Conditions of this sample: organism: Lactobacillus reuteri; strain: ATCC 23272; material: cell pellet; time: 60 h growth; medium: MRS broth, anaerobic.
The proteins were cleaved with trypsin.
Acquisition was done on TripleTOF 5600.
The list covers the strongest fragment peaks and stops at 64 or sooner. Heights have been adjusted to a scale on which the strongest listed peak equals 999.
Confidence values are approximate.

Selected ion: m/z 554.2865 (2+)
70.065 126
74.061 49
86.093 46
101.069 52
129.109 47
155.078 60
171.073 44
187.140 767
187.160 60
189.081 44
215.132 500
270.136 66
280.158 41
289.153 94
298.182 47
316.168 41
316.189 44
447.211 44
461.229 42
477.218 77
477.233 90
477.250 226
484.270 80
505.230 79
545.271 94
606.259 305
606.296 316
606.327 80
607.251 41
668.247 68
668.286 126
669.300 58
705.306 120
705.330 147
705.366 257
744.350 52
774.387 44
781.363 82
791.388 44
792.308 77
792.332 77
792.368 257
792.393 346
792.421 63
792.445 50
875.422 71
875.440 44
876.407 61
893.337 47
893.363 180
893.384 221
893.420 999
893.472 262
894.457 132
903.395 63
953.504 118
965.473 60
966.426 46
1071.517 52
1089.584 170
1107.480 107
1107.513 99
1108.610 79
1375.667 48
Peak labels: y4 477.250; y5 606.296; y6 705.366; y7 792.393; y8 893.420; y8^2+ 447.211; b2 215.132; b3 316.189; y7-H2O 774.387; y8-H2O 875.422; y8-NH3 876.407; b3-H2O 298.182; b5-H2O 484.270; a1 74.061; a2 187.140; precursor-H2O^2+ 545.271
Hits:
* TLTSVESNTR [99%]
Mods: none
Monoisotopic mass: 1106.5568 Da
Cleavages seen: 5 of 9
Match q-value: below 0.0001
Source protein: Probable alcohol dehydrogenase AdhA (Lreu_1535, A5VLQ6)
Organism: Limosilactobacillus reuteri
Precursor neutral mass: 1106.558 Da